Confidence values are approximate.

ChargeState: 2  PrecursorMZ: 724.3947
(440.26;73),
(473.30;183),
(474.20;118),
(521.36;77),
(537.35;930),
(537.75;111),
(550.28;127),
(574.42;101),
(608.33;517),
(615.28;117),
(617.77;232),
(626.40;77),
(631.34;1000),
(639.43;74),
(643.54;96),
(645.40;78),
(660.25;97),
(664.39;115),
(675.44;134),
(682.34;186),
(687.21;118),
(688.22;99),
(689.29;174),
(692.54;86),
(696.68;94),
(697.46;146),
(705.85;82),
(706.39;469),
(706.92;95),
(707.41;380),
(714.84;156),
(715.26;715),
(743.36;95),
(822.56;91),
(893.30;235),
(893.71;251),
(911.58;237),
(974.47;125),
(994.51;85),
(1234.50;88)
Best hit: SVPVAATVDAPPPAR
How sure: 90%
PTMs: none | Theoretical neutral mass: 1446.7831 Da | Precursor error: -5.7 ppm | Intensity explained: 51% | Bonds covered: 6 of 14 | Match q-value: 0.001 | Protein match: Vesicle-fusing ATPase (AB1Y20_005178, A0AB34J5U5) | Protein positions: 70-84 | Organism: Prymnesium parvum | Observed mass: 1446.775 Da
Fragment assignments:
mz,ion
631.34,y13^2
537.35,y5
715.26,precursor-H2O^2
608.33,y6
706.39,y7-NH3
911.58,b10
822.56,y8
994.51,y10
626.40,b7
440.26,y4

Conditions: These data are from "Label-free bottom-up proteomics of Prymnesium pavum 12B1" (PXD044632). Source species: Prymnesium parvum. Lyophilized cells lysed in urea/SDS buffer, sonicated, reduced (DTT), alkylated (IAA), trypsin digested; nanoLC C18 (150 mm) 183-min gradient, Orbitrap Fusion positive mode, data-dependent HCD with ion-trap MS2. Experimental condition: strain: 12B1; material: lyophilized cell pellet; extract: tryptic peptides (urea/SDS lysate). Enzymatic digestion was performed using trypsin. Fragment spectra were generated by CID and measured on Orbitrap Fusion. MS2 resolution: low (0.5 m/z tolerance).